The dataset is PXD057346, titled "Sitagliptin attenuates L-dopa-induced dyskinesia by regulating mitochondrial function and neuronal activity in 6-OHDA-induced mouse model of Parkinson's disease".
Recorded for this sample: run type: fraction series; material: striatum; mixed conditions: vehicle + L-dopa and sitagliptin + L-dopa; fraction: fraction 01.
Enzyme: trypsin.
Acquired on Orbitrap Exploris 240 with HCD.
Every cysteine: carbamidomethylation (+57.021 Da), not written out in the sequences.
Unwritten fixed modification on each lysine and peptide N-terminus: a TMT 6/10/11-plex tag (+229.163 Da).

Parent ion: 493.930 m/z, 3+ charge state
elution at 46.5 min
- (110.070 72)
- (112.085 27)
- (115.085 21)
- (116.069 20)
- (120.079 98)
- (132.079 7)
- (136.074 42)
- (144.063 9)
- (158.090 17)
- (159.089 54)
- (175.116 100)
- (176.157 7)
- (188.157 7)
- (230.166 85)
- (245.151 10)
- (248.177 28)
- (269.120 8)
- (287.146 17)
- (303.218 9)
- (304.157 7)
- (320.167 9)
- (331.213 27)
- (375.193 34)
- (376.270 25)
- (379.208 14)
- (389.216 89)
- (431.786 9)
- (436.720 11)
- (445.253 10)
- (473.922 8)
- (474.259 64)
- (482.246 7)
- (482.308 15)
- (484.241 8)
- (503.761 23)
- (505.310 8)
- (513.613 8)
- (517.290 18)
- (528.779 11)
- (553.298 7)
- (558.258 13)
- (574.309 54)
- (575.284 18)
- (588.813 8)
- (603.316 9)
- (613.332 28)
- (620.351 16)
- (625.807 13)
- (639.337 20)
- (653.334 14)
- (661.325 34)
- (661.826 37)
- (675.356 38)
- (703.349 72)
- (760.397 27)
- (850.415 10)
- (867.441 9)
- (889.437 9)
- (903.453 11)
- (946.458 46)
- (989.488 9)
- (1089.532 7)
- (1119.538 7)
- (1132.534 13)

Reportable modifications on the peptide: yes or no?
No reportable modification.

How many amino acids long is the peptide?
Its length is 10 residues.

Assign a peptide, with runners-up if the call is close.
TWGEFRVAER (confidence 99%)

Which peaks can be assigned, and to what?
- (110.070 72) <unassigned>
- (112.085 27) <immonium R-NH3>
- (115.085 21) <unassigned>
- (116.069 20) <unassigned>
- (120.079 98) <immonium F>
- (132.079 7) <unassigned>
- (136.074 42) <unassigned>
- (144.063 9) <unassigned>
- (158.090 17) <y1-NH3+>
- (159.089 54) <immonium W>
- (175.116 100) <y1+>
- (176.157 7) <unassigned>
- (188.157 7) <unassigned>
- (230.166 85) <cleaved tag>
- (245.151 10) <unassigned>
- (248.177 28) <unassigned>
- (269.120 8) <unassigned>
- (287.146 17) <unassigned>
- (303.218 9) <a1+>
- (304.157 7) <y2+>
- (320.167 9) <unassigned>
- (331.213 27) <b1+>
- (375.193 34) <y3+>
- (376.270 25) <unassigned>
- (379.208 14) <unassigned>
- (389.216 89) <y6++>
- (431.786 9) <unassigned>
- (436.720 11) <unassigned>
- (445.253 10) <unassigned>
- (473.922 8) <unassigned>
- (474.259 64) <y4+>
- (482.246 7) <y8++>
- (482.308 15) <unassigned>
- (484.241 8) <unassigned>
- (503.761 23) <b6++>
- (505.310 8) <unassigned>
- (513.613 8) <unassigned>
- (517.290 18) <b2+>
- (528.779 11) <unassigned>
- (553.298 7) <b7++>
- (558.258 13) <unassigned>
- (574.309 54) <b3+>
- (575.284 18) <y9++>
- (588.813 8) <b8++>
- (603.316 9) <unassigned>
- (613.332 28) <y5-NH3+>
- (620.351 16) <unassigned>
- (625.807 13) <unassigned>
- (639.337 20) <unassigned>
- (653.334 14) <b9++>
- (661.325 34) <unassigned>
- (661.826 37) <unassigned>
- (675.356 38) <a4+>
- (703.349 72) <b4+>
- (760.397 27) <y6-NH3+>
- (850.415 10) <b5+>
- (867.441 9) <unassigned>
- (889.437 9) <y7-NH3+>
- (903.453 11) <unassigned>
- (946.458 46) <y8-NH3+>
- (989.488 9) <b6-NH3+>
- (1089.532 7) <unassigned>
- (1119.538 7) <unassigned>
- (1132.534 13) <y9-NH3+>

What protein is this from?
Branched-chain-amino-acid aminotransferase, mitochondrial (Bcat2, O35855), residues 308 to 317.

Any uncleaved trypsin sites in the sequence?
The enzyme failed to cut after R6, giving a count of 1.

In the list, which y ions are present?
y1, y2, y3, y4, y6, y8 and y9.